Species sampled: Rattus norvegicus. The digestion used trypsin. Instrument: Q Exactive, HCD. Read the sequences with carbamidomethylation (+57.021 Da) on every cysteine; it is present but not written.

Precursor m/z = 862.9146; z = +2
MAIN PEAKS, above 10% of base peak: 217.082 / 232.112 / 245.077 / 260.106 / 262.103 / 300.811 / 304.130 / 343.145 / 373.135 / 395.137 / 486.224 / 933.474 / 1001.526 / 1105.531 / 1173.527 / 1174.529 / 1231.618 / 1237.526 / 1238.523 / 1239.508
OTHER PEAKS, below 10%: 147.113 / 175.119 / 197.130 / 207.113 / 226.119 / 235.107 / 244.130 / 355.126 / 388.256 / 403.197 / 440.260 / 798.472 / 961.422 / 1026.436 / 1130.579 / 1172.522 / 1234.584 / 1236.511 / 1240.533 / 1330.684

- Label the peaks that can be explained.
  147.113 (y1 +K) | 388.256 (y4 +AGI) | 1001.526 (y11) | 1130.579 (y12 +E) | 1231.618 (y13 +T) | 1330.684 (y14 +V) | 235.107 (b2 +AY) | 395.137 (b3 +C) | 207.113 (a2)

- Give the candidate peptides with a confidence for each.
  AYCVTEPSAGSDVAGIK
Certainty: very strong, 99%

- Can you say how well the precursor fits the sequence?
  A theoretical m/z of 862.9116 puts the error at +3.4 ppm.